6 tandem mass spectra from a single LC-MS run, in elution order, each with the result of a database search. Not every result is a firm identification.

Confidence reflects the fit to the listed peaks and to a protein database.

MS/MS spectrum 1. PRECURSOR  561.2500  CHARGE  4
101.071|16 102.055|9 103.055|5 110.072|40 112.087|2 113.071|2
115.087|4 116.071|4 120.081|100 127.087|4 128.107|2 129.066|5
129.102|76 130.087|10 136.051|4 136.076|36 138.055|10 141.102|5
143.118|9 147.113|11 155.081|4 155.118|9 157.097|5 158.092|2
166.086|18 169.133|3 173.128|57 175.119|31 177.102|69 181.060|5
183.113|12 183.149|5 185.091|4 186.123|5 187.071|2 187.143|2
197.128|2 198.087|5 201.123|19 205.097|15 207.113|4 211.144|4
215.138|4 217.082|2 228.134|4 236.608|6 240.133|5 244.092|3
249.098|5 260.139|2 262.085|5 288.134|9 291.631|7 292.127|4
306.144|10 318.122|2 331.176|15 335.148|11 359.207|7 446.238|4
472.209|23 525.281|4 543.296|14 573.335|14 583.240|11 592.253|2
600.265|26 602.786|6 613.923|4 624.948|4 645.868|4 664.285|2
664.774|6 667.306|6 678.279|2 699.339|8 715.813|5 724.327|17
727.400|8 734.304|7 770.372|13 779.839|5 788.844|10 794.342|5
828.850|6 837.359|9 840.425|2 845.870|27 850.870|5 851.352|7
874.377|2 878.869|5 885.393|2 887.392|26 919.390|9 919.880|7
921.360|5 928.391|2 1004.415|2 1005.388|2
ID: GFTVM(+15.99)NENERYDAVQHC(+57.02)R 99%
Formula: C92H140N30O32S2
Error: +0.8 ppm
Matched intensity: 62%
Residues whose order the peaks leave open: G1-F2, R10-Y11
Matched peaks: 101.071 = imm(Q), 102.055 = imm(E), 110.072 = imm(H), 112.087 = imm(R-NH3), 120.081 = imm(F), 136.076 = imm(Y), 158.092 = y1-NH3, 173.128 = int TV-CO, 175.119 = y1, 177.102 = a2, 183.113 = int TV-H2O, 187.071 = int DA, 201.123 = int TV, 205.097 = b2, 228.134 = int VQ, 236.608 = y3^2+, 244.092 = int NE, 262.085 = int M(+15.99)N, 288.134 = b3-H2O, 292.127 = y4-NH3^2+, 306.144 = b3, 318.122 = y2-NH3, 335.148 = y2, 472.209 = y3, 583.240 = y4-NH3, 600.265 = y4, 602.786 = y9^2+, 667.306 = y10^2+, 699.339 = y5, 715.813 = y11-NH3^2+, 724.327 = y11^2+, 770.372 = y6, 779.839 = y12-H2O^2+, 788.844 = y12^2+, 837.359 = y13-NH3^2+, 845.870 = y13^2+, 885.393 = y7, 887.392 = y14-CH4SO^2+, 919.390 = y14^2+

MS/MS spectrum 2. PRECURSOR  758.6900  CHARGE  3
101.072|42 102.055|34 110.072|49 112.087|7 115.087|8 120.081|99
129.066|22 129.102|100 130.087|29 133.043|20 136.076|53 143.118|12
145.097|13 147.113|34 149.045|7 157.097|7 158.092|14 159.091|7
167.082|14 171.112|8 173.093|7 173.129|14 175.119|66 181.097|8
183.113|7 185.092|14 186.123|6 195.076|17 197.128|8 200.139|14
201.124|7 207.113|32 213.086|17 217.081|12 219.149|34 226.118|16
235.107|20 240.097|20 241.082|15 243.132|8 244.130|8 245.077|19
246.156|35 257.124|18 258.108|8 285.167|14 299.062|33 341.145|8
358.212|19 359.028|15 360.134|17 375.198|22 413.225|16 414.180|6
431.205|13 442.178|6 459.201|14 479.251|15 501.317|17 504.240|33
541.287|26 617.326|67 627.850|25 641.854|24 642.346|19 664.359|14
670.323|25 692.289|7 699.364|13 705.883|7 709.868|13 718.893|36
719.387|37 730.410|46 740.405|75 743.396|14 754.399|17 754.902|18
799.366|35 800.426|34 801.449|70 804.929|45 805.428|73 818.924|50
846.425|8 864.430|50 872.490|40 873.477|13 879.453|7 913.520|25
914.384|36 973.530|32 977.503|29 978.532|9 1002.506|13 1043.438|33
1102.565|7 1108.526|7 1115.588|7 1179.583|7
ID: RQQQEEDEQETAALLEEAR isolated at M+1 45%; alternatively RQQQEEDEQ(+0.98)ETAALLEEAR 45%
The 1 Da shift has two readings: isotope or deamidation.
Matched peaks (top candidate): 101.072 = imm(Q), 102.055 = imm(E), 112.087 = imm(R-NH3), 158.092 = y1-NH3, 175.119 = y1, 207.113 = b3^2+, 226.118 = int TAA-H2O, 244.130 = int TAA, 246.156 = y2, 285.167 = b2, 375.198 = y3, 413.225 = b3, 504.240 = y4, 541.287 = b4, 617.326 = y5, 670.323 = b5, 692.289 = b11-H2O^2+, 730.410 = y6, 799.366 = b6, 801.449 = y7, 872.490 = y8, 914.384 = b7, 973.530 = y9, 1043.438 = b8, 1102.565 = y10

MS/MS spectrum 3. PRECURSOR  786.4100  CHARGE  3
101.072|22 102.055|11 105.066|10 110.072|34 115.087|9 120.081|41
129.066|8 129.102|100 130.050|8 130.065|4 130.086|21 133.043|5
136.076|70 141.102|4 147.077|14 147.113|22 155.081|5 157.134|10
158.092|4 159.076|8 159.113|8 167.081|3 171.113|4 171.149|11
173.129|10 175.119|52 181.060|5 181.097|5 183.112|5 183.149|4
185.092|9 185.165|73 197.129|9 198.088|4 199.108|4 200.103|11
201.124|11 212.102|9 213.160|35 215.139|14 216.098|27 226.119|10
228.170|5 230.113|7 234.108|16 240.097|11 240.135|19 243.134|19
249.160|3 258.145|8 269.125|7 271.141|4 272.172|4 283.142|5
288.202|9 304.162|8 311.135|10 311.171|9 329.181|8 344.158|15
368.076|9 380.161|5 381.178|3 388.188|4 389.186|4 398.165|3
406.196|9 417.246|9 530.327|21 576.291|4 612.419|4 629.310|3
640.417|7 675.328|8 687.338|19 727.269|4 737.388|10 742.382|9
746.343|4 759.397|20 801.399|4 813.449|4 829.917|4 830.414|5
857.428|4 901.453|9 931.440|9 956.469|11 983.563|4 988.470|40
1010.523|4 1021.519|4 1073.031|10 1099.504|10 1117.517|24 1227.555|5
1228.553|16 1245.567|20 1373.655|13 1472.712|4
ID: VLSQQAASVVKQEGGDNDLIER isolated at M+1 90%
Formula: C98H166N30O37
Matched intensity: 42%
Residues whose order the peaks leave open: V1-L2, S3-A7, S8-V9, G15-D16, N17-D18
Matched peaks: 101.072 = imm(Q), 102.055 = imm(E), 158.092 = y1-NH3, 175.119 = y1, 185.165 = a2, 212.102 = int AAS-H2O, 213.160 = b2, 230.113 = int AAS, 240.135 = int ASV-H2O, 258.145 = int ASV, 271.141 = int QAA, 304.162 = y2, 311.171 = int LSQ-H2O, 329.181 = int LSQ, 344.158 = int SQQ, 417.246 = y3, 530.327 = y4, 687.338 = y12^2+, 742.382 = y6-NH3, 759.397 = y6, 829.917 = y15^2+, 830.414 = y15^2+ iso1, 931.440 = y8, 956.469 = y18-NH3^2+, 983.563 = b10, 988.470 = y9, 1099.504 = y10-H2O, 1117.517 = y10, 1227.555 = y11-H2O, 1228.553 = y11-NH3, 1245.567 = y11, 1373.655 = y12, 1472.712 = y13

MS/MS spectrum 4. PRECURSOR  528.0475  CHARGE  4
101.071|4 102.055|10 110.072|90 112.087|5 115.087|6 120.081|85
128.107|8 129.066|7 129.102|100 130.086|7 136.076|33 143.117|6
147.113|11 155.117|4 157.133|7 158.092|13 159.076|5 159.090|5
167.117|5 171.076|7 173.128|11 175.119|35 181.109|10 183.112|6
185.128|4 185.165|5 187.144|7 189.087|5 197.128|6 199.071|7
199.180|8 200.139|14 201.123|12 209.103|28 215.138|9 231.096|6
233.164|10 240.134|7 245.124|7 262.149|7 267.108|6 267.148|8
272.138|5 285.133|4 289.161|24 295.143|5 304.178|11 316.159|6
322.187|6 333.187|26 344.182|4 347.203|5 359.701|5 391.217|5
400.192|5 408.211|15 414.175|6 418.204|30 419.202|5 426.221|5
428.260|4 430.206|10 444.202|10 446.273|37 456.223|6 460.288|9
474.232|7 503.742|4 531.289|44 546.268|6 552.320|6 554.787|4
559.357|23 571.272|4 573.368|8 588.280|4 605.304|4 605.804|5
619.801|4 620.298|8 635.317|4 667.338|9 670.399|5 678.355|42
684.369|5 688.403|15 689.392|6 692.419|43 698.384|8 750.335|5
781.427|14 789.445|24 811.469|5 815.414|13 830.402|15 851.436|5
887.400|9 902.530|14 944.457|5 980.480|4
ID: HALKGAGTN(+0.98)EKVLTEIIASR 99%
Formula: C91H157N27O30
Error: +0.9 ppm
Matched intensity: 32%
Residues whose order the peaks leave open: H1-A2, K4-N9
Matched peaks: 102.055 = imm(E), 110.072 = imm(H), 112.087 = imm(R-NH3), 158.092 = y1-NH3, 175.119 = y1, 181.109 = a2, 209.103 = b2, 245.124 = y2-NH3, 262.149 = y2, 304.178 = b3-H2O, 316.159 = y3-NH3, 322.187 = b3, 333.187 = y3, 344.182 = int LTE, 359.701 = b8-H2O^2+, 426.221 = b9^2+, 428.260 = y4-H2O, 446.273 = y4, 554.787 = b11^2+, 559.357 = y5, 688.403 = y6, 789.445 = y7, 851.436 = b9, 902.530 = y8, 980.480 = b10

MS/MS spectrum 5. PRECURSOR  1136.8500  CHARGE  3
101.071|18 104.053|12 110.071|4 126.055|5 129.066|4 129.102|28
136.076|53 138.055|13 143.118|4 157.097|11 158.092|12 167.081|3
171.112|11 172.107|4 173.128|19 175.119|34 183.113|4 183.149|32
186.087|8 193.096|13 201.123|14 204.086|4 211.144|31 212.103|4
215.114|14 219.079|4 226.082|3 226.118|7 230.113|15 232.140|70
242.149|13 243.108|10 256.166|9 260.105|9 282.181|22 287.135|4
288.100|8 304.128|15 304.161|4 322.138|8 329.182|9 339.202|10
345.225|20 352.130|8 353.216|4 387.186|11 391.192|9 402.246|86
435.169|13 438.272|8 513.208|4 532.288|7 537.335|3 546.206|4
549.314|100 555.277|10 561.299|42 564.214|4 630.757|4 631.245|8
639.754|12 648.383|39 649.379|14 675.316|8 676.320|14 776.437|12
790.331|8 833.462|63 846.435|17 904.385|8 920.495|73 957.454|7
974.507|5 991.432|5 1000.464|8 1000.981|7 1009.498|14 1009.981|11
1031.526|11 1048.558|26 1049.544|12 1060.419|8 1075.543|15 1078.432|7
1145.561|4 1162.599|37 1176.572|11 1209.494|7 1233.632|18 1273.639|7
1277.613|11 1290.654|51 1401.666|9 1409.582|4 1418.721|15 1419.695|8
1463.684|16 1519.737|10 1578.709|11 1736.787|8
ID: LGTDKC(+57.02)DNSSMSLQMGYTQGANQSGQVFGLGR isolated at M+1 50%; alternatively LGTDKC(+57.02)DNSSMSLQ(+0.98)MGYTQGANQSGQVFGLGR 30%; alternatively LGTDKC(+57.02)DNSSMSLQMGYTQ(+0.98)GANQSGQVFGLGR 5%
Matched peaks (top candidate): 101.071 = imm(Q), 104.053 = imm(M), 129.066 = int GA, 136.076 = imm(Y), 143.118 = a2, 158.092 = y1-NH3, 171.112 = b2, 173.128 = int SL-CO, 175.119 = y1, 183.113 = int SL-H2O, 186.087 = int QG, 201.123 = int SL, 212.103 = int TQ-H2O, 215.114 = y2-NH3, 219.079 = int SM, 230.113 = int TQ, 232.140 = y2, 242.149 = int LQ, 243.108 = int NQ, 260.105 = int QM, 287.135 = int TQG, 304.128 = int GYT-H2O, 322.138 = int GYT, 329.182 = int SLQ, 345.225 = y3, 352.130 = int MGY, 387.186 = b4, 402.246 = y4, 532.288 = y5-NH3, 549.314 = y5, 639.754 = b12-H2O^2+, 648.383 = y6, 675.316 = b6, 676.320 = b6 iso1, 776.437 = y7, 790.331 = b7, 833.462 = y8, 904.385 = b8, 920.495 = y9, 991.432 = b9, 1031.526 = y10-NH3, 1048.558 = y10, 1060.419 = b10-H2O, 1078.432 = b10, 1145.561 = y11-NH3, 1162.599 = y11, 1209.494 = b11, 1233.632 = y12, 1273.639 = y13-NH3, 1290.654 = y13, 1401.666 = y14-NH3, 1409.582 = b13, 1418.721 = y14, 1519.737 = y15

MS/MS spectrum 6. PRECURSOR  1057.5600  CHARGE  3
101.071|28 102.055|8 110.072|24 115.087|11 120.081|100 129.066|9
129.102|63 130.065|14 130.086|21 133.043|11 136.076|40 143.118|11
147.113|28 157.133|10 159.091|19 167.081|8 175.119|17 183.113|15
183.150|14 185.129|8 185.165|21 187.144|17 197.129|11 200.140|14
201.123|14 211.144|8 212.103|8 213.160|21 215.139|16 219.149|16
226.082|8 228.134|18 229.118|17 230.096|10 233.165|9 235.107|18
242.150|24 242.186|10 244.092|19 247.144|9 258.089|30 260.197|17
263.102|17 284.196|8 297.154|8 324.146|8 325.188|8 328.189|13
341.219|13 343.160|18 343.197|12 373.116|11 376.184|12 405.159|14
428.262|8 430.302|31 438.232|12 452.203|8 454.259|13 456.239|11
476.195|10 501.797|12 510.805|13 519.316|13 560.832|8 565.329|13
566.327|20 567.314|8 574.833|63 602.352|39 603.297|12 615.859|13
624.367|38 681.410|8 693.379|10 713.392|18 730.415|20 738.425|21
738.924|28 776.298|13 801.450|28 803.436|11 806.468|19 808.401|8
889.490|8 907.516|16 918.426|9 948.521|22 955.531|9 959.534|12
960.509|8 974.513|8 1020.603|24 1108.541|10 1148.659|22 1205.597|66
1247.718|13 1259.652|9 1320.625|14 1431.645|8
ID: KLWHQLTLQVLDFVQDPC(+57.02)FAQGDGLIK isolated at M+1 90%
Formula: C146H225N37O40S
Matched intensity: 80%
Residues whose order the peaks leave open: K1-L2, L11-D12, F13-Q15, G22-D23
Matched peaks: 101.071 = imm(Q), 110.072 = imm(H), 120.081 = imm(F), 129.102 = y1-H2O, 130.086 = y1-NH3, 133.043 = imm(C(cam)), 147.113 = y1, 159.091 = imm(W), 185.165 = int VL-CO, 187.144 = y3^2+, 197.129 = int LT-H2O, 200.140 = int QV-CO, 201.123 = int LD-CO, 213.160 = int VL, 215.139 = int LT, 219.149 = int FV-CO, 228.134 = int QV, 229.118 = int LD, 230.096 = int PC(+57.02)-CO, 235.107 = int DF-CO, 242.150 = int QL, 242.186 = b2, 244.092 = int QD, 247.144 = int FV, 258.089 = int PC(+57.02), 260.197 = y2, 263.102 = int DF, 284.196 = int GLI, 324.146 = int WH, 325.188 = int QLT-H2O, 328.189 = int VLD, 341.219 = int LQV, 343.160 = int VQD, 343.197 = int QLT, 373.116 = int DPC(+57.02), 376.184 = int LDF, 405.159 = int PC(+57.02)F, 428.262 = b3, 430.302 = y4, 452.203 = int WHQ, 454.259 = b7^2+, 476.195 = int PC(+57.02)FA, 501.797 = b8-H2O^2+, 510.805 = b8^2+, 565.329 = b4, 566.327 = b9-NH3^2+, 574.833 = b9^2+, 602.352 = y6, 603.297 = y11^2+, 615.859 = b10-NH3^2+, 624.367 = b10^2+, 693.379 = b5, 713.392 = y7-NH3, 730.415 = y7, 738.425 = b12^2+, 738.924 = b12^2+ iso1, 801.450 = y8, 803.436 = b13-NH3^2+, 806.468 = b6, 907.516 = b7, 948.521 = y9, 974.513 = b16-NH3^2+, 1020.603 = b8, 1108.541 = y10, 1148.659 = b9, 1205.597 = y11, 1247.718 = b10, 1320.625 = y12, 1431.645 = y13-NH3

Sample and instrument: organism=Homo sapiens. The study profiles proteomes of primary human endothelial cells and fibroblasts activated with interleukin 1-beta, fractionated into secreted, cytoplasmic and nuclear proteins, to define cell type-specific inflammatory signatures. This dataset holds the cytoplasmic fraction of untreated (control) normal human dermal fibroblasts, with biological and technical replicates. Conditions of this sample: material: primary fibroblasts; treatment: untreated control; extract: cytoplasmic fraction; method: LC-MS/MS data-dependent, Q Exactive, label-free. enzyme=trypsin. These are HCD spectra.